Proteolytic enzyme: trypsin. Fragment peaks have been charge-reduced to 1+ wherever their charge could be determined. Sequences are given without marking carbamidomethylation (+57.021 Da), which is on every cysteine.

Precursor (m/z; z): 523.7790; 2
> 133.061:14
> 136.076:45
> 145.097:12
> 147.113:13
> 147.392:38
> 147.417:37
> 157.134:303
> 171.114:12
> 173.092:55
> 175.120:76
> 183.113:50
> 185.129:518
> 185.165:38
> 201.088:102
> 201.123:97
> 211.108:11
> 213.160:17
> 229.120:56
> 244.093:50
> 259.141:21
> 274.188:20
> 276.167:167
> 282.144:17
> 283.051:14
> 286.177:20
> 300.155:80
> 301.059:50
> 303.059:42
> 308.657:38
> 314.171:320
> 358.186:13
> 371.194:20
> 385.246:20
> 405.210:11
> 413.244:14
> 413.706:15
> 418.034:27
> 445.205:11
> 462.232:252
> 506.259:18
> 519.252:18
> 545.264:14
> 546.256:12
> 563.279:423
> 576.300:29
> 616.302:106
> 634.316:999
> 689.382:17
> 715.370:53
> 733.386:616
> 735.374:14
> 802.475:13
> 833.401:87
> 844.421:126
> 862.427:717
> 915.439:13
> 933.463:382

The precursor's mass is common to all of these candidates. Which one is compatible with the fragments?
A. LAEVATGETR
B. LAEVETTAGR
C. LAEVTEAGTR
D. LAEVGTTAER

Option A. Number of matched b and y ions: 13 for A, 8 for B, 9 for C and 8 for D.

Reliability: 0.99
Assigned peaks: 145.10: int AT-CO | 157.13: a2 | 171.11: int VA | 173.09: int AT | 175.12: y1 | 185.13: b2 | 201.09: int AE | 201.12: int EV-CO | 211.11: int EV-H2O | 229.12: int EV | 259.14: y2-NH3 | 276.17: y2 | 282.14: y5++ | 286.18: a3 | 300.16: int AEV | 308.66: y6-H2O++ | 314.17: b3 | 371.19: int AEVA | 385.25: a4 | 405.21: y3 | 413.24: b4 | 445.21: y4-NH3 | 462.23: y4 | 545.26: y5-H2O | 546.26: y5-NH3 | 563.28: y5 | 616.30: y6-H2O | 634.32: y6 | 715.37: y7-H2O | 733.39: y7 | 844.42: y8-H2O | 862.43: y8 | 933.46: y9